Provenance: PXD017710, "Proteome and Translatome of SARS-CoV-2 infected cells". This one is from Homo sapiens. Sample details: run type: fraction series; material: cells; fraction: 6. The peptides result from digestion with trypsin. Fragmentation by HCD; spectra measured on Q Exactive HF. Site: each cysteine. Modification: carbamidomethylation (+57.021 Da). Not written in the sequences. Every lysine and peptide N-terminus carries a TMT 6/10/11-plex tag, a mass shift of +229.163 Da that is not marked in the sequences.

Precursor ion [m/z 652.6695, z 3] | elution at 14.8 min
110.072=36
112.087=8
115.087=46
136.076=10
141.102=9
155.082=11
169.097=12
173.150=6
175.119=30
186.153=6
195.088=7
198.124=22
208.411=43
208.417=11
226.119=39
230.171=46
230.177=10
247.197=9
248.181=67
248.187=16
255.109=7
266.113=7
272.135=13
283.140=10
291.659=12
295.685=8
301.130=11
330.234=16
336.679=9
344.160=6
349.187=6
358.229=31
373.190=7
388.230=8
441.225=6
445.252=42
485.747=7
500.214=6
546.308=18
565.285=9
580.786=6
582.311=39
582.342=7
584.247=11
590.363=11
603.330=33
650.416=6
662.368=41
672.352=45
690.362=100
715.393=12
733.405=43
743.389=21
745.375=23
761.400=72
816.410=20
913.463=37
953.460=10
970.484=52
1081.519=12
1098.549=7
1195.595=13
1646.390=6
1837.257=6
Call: QSTGSAPQGPAYHGVNR (confidence 0.99)
PTMs: only the fixed ones | Molecular formula: C80[13C]4H131N26[15N]O27 | Error: +2.8 ppm | Matched intensity: 72% | Cleavages seen: 13 of 16 | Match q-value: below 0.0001 | Measured neutral mass: 1954.987 Da | Residues whose order the peaks leave open: S2-T3, H13-G14, V15-N16
Ions assigned:
175.119,y1 +R
388.230,y3 +VN
582.311,y5 +HG
291.659,y5²⁺
745.375,y6 +Y
373.190,y6²⁺
816.410,y7 +A
913.463,y8 +P
970.484,y9 +G
485.747,y9²⁺
1098.549,y10 +Q
1195.595,y11 +P
358.229,b1 +Q
546.308,b3 +ST
603.330,b4 +G
690.362,b5 +S
761.400,b6 +A
272.135,y2-NH3
565.285,y5-NH3
953.460,y9-NH3
1081.519,y10-NH3
672.352,b5-H2O
743.389,b6-H2O
330.234,a1
662.368,a5
733.405,a6
141.102,internal AP-CO
155.082,internal GP
169.097,internal AP
195.088,internal HG
198.124,internal PQ-CO
226.119,internal PQ
283.140,internal PQG
301.130,internal YH
110.072,imm. H
112.087,imm. R-NH3
136.076,imm. Y
230.171,intact tag